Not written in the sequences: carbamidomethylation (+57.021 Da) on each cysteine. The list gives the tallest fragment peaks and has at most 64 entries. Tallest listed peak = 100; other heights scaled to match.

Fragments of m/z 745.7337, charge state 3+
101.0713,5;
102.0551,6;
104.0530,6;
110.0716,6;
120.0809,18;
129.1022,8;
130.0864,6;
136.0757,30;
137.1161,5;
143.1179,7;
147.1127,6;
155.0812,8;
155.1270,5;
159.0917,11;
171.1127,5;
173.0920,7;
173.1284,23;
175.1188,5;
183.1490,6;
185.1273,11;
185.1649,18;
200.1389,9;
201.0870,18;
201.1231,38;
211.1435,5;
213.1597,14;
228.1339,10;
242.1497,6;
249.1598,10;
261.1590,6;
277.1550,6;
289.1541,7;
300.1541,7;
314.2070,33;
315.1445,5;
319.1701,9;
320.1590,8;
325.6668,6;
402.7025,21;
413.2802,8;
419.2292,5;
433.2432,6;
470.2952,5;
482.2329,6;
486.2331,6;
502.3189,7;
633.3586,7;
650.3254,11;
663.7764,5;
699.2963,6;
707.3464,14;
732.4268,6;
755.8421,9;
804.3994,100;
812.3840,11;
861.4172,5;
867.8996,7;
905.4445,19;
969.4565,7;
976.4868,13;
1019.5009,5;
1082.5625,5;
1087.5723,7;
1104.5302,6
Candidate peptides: {"SLIVGYVIGTQQATPGPAYSGR": "99%"}
Theoretical neutral mass: 2234.1695 Da
Share of listed intensity explained: 64%
Cleavages seen: 15 of 21
Species: Homo sapiens
Order not shown by the fragments: S1-L2, I8-Q11, P17-A18, S20-G21
Peak identities: 804.40 is y8; 201.12 is b2; 314.21 is b3; 136.08 is imm(Y); 173.13 is a2; 402.70 is y8^2; 905.44 is y9; 185.16 is int(IV-CO); 707.35 is y7; 213.16 is int(IV); 976.49 is y10; 650.33 is y6; 319.17 is y3; 413.28 is b4; 320.16 is int(VGY); 155.08 is int(PG); 173.09 is int(AT); 633.36 is b6; 143.12 is int(IG-CO); 486.23 is int(PGPAY); 732.43 is b7; 433.24 is int(IVGY); 482.23 is y4; 325.67 is y6^2; 1104.53 is y11; 175.12 is y1; 171.11 is int(IG); 101.07 is imm(Q); 470.30 is b5; 419.23 is int(VGYV)

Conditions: The specimen is from Homo sapiens. Fragmentation = HCD.